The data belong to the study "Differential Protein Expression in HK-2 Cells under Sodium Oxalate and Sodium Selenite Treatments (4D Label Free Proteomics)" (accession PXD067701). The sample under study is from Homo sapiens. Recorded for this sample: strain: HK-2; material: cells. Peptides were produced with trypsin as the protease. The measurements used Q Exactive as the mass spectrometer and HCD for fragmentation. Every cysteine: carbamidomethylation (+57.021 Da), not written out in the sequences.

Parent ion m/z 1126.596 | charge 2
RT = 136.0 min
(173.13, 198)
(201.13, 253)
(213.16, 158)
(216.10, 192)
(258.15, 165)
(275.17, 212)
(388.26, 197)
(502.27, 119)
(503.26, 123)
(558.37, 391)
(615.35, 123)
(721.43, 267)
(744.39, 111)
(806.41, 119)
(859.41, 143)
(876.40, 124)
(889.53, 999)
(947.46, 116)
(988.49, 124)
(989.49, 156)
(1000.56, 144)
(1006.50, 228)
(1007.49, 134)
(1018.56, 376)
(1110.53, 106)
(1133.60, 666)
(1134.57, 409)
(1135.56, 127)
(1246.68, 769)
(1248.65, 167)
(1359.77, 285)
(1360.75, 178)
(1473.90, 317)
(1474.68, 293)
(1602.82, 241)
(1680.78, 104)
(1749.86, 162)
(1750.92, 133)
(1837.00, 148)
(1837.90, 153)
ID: SLSQSFENLLDEPAYGLIQK (near certain, 99%)
Modifications: none
Molecular formula: C101H158N24O34
Intensity explained: 59%
Cleavages seen: 10 of 19
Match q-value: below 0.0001
Neutral mass: 2251.177 Da
Order not fixed by the main ion series: S1-L2, S3-N8, P13-A14, G16-L17, Q19-K20
Interpreted peaks: 173.13: a2 | 201.13: b2 | 216.10: internal SQ | 258.15: y2-17 | 275.17: y2 | 388.26: y3 | 502.27: internal PAYGL | 558.37: y5 | 721.43: y6 | 889.53: y8 | 988.49: b9-18 | 1000.56: y9-18 | 1006.50: b9 | 1018.56: y9 | 1133.60: y10 | 1246.68: y11 | 1359.77: y12